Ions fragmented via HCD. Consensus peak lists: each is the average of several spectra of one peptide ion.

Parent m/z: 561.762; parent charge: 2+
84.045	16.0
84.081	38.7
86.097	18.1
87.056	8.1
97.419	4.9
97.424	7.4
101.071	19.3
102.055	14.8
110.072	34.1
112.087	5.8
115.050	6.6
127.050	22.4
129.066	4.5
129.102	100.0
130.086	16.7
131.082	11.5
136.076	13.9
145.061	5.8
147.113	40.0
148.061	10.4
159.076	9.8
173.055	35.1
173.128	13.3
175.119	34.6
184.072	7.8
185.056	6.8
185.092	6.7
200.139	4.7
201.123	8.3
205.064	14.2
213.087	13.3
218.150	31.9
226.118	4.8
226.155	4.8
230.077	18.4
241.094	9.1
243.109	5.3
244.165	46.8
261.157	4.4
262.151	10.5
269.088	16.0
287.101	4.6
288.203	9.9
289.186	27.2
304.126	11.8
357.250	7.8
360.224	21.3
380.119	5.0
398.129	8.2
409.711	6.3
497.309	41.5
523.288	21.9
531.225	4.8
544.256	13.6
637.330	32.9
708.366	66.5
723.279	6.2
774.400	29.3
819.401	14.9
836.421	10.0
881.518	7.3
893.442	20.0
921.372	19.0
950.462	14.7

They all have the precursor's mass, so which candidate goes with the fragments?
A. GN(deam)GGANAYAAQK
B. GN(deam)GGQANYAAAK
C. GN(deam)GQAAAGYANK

Select B (GN(deam)GGQANYAAAK).

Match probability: 99%
Explained peaks: immonium Q-NH3 at 84.045, immonium K-NH3 at 84.081, immonium N at 87.056, immonium Q at 101.071, y1-H2O at 129.102, y1-NH3 at 130.086, immonium Y at 136.076, a2 at 145.061, y1 at 147.113, b2 at 173.055, y2-H2O at 200.139, y2-NH3 at 201.123, y2 at 218.150, b3 at 230.077, int GGQ at 243.109, b4-H2O at 269.088, b4 at 287.101, y3 at 289.186, y4 at 360.224, b5-NH3 at 398.129, y5 at 523.288, y6 at 637.330, y7 at 708.366, y8-NH3 at 819.401, y8 at 836.421, y9 at 893.442, y10 at 950.462